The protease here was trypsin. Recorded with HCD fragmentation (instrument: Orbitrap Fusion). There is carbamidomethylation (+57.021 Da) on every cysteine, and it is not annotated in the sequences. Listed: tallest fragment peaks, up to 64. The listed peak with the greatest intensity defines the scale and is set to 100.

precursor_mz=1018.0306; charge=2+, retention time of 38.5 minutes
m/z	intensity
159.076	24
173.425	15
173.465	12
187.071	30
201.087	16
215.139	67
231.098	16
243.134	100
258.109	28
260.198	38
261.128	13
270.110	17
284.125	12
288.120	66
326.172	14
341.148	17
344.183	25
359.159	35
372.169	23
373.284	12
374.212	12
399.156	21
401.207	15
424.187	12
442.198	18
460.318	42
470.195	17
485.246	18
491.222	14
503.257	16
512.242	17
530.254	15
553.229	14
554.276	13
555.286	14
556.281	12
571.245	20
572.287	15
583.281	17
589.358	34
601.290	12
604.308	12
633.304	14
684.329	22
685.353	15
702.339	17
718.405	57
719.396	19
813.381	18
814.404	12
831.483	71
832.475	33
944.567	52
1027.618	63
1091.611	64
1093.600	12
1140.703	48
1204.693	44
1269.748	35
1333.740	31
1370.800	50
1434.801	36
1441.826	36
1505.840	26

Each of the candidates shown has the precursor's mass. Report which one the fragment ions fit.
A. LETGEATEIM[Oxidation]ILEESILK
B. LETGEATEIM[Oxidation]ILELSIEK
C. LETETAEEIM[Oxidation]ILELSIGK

The answer is LETGEATEIM[Oxidation]ILEESILK, option A.

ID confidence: 0.99
Marked peaks:
159.076,int. TG
187.071,int. GE
201.087,int. EA
215.139,a2
231.098,int. ET
243.134,b2
258.109,int. GEA
260.198,y2
261.128,int. IM[Oxidation]
270.110,int. ETG-H2O
288.120,int. ETG
326.172,b3-H2O
344.183,b3
359.159,int. TGEA
373.284,y3
374.212,int. IM[Oxidation]I
401.207,b4
460.318,y4
491.222,int. TEIM[Oxidation]
503.257,int. EIM[Oxidation]I
512.242,b5-H2O
530.254,b5
583.281,b6-H2O
589.358,y5
601.290,b6
684.329,b7-H2O
702.339,b7
718.405,y6
813.381,b8-H2O
831.483,y7
944.567,y8
1027.618,y9-CH4SO
1091.611,y9
1140.703,y10-CH4SO
1204.693,y10
1269.748,y11-CH4SO
1333.740,y11
1434.801,y12
1441.826,y13-CH4SO
1505.840,y13